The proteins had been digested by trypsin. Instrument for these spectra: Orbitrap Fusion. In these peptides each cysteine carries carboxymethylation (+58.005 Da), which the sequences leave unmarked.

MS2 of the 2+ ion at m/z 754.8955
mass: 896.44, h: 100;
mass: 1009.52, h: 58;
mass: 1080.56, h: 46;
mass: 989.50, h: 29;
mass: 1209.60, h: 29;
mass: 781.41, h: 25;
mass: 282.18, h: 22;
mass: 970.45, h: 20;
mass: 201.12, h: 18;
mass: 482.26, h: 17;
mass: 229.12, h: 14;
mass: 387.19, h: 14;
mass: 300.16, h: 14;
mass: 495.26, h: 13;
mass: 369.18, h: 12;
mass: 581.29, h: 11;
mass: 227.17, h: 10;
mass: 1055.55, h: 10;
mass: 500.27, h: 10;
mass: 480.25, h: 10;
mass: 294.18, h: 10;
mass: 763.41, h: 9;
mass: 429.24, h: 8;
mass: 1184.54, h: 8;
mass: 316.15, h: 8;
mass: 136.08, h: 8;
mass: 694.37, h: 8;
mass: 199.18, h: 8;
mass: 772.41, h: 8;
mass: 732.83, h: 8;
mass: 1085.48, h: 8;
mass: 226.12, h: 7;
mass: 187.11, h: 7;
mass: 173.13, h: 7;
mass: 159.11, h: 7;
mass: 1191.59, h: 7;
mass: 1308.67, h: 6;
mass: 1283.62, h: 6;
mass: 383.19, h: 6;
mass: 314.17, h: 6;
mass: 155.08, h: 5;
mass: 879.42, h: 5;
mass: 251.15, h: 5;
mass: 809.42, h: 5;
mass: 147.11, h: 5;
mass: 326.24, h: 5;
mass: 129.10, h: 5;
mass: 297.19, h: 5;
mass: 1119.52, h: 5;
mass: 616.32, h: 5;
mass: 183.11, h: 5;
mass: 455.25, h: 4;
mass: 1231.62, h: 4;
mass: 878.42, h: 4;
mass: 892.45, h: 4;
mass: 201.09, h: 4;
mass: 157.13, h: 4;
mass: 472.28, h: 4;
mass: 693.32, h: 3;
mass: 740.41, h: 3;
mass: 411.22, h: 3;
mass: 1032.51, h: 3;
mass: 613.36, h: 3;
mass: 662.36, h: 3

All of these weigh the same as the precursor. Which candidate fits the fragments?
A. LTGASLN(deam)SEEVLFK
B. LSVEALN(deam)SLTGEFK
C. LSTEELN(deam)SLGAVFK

B: LSVEALN(deam)SLTGEFK. Count of matched b and y ions: 2 for A, 15 for B and 4 for C.

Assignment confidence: very strong
Peaks accounted for: 896.44 y8; 1009.52 y9; 1080.56 y10; 1209.60 y11; 781.41 y7; 282.18 b3-H2O; 201.12 b2; 482.26 b5-H2O; 229.12 int VE; 387.19 int SVEA; 300.16 int VEA; 581.29 y5; 500.27 b5; 480.25 y4; 294.18 y2; 429.24 b4; 316.15 int SVE; 694.37 y6; 187.11 int SV; 173.13 a2; 159.11 int SV-CO; 1191.59 y11-H2O; 1308.67 y12; 314.17 int EAL; 147.11 y1; 129.10 y1-H2O; 183.11 b2-H2O; 878.42 y8-H2O; 201.09 int EA; 411.22 b4-H2O; 613.36 b6